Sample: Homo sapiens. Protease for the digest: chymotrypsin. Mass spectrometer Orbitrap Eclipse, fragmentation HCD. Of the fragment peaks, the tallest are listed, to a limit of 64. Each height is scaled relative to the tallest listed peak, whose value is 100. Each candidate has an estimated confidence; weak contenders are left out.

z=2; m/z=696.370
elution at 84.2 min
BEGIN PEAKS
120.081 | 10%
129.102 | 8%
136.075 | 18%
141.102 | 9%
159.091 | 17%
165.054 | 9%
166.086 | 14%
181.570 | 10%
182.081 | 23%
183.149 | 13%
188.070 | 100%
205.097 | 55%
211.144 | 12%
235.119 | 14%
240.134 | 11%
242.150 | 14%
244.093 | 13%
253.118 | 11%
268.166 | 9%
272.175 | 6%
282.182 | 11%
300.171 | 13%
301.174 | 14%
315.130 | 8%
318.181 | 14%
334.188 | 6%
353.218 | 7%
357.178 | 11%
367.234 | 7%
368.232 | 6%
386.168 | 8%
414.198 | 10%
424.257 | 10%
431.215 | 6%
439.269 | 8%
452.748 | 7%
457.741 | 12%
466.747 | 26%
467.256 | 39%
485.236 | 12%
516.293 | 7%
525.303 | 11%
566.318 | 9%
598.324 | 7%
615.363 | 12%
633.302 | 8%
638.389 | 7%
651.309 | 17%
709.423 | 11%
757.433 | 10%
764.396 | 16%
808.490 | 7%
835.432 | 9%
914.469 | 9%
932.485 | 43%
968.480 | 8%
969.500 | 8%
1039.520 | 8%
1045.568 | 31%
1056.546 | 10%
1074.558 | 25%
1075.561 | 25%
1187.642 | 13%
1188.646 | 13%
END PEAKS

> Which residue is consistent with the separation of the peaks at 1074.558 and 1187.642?
Gap of 113.084 observed, consistent with residue mass 113.084 for leucine or isoleucine (L/I).

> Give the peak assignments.
205.10 y1 +W | 318.18 y2 +I | 968.48 y8 | 1039.52 y9 +A | 240.13 b3 +AAP | 353.22 b4 +L | 424.26 b5 +A | 757.43 b8 +PHV | 1074.56 b11 +TSE | 1187.64 b12 +I | 300.17 y2-18 | 1056.55 b11-18 | 159.09 immonium W | 1075.56 b11 M+1 | 1188.65 b12 M+1

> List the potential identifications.
AAPLAPHVTSEIW, probability 99%

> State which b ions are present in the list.
b3, b4, b5, b8, b11 and b12.

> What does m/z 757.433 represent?
m/z 757.433 is due to b8, that is, the first 8 residues (AAPLAPHV), charge 1+.

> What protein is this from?
Leucine--tRNA ligase, mitochondrial (LARS2, Q15031), residues 788 to 800.

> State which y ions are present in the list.
y1, y2, y8 and y9.